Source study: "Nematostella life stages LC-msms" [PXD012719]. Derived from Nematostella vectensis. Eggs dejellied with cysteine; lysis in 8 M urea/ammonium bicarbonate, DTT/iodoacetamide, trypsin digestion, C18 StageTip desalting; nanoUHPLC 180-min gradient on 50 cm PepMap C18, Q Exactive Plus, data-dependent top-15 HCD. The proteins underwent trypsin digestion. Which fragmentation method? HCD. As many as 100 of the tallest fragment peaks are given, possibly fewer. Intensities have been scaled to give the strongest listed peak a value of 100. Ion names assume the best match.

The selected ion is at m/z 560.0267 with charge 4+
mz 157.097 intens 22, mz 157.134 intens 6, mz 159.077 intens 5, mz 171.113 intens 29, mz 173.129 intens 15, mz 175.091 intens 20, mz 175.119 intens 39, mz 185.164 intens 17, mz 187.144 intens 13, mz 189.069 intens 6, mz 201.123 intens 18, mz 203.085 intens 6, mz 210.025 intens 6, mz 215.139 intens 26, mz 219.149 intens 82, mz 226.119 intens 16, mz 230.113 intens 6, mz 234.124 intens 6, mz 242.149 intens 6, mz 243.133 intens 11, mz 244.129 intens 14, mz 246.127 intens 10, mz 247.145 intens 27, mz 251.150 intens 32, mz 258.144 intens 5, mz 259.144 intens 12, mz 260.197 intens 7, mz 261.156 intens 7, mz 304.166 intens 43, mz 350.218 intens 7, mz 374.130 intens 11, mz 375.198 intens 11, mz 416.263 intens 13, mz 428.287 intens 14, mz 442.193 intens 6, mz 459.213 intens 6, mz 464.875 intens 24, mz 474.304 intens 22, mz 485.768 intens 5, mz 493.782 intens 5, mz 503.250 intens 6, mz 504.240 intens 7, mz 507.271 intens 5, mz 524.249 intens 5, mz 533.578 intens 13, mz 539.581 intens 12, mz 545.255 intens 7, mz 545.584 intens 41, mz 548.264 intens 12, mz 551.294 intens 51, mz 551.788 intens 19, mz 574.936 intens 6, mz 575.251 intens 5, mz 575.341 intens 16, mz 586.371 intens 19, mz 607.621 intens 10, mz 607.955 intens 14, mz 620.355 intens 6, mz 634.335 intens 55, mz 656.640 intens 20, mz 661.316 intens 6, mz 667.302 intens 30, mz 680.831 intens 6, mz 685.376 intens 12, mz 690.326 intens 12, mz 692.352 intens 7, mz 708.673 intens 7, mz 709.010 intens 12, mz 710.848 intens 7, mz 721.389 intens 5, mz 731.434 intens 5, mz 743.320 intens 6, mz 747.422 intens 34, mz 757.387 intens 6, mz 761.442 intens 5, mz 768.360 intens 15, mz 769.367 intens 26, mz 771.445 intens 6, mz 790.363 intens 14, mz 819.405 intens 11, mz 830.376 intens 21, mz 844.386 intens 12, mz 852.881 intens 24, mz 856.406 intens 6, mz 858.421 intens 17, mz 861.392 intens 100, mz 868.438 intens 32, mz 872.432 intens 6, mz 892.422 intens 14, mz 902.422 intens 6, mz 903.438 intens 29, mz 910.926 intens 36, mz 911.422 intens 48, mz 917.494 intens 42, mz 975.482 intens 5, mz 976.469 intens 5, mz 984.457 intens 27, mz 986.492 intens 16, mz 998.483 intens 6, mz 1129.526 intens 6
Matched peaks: y2 261.156 | y3 375.198 | y4 504.240 | y5 667.302 | y6 830.376 | y9 1129.526 | y11^2+ 710.848 | y12^2+ 768.360 | y14^2+ 861.392 | y15^2+ 910.926 | y15^3+ 607.621 | y16^2+ 984.457 | y16^3+ 656.640 | y18^3+ 708.673 | b2 171.113 | y2-17 244.129 | y14-17^2+ 852.881 | y15-17^2+ 902.422 | b15-18^2+ 858.421 | int. GVF 304.166 | y15^3+ isotope 607.955 | y18^3+ isotope 709.010 | y15^2+ isotope 911.422
Candidates:
- IGVFVGEDKYGNKYYENNK	0.99
Formula: C102H149N25O32
Precursor mass error: -1.1 ppm
Bonds covered: 13 of 18
Species: Nematostella vectensis
Order not fixed by the main ion series: G6-E7, K9-Y10, G11-K13, N18-K19